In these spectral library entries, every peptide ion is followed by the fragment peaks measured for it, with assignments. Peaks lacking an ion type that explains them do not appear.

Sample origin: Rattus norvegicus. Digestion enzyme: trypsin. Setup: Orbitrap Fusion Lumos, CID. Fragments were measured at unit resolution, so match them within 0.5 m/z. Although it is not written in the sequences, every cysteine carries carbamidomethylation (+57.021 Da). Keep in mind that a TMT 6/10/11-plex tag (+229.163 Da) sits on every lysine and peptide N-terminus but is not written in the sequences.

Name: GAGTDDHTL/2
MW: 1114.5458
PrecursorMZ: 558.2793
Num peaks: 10
352.20 3 y3-H2O+
370.16 2 y3+
442.18 15 b7++
467.20 4 y4-H2O+
485.22 5 y4+
492.74 36 b8++
549.21 100 precursor-H2O++
631.32 12 b5+
746.28 11 b6+
883.39 4 b7+
Confidence: 95%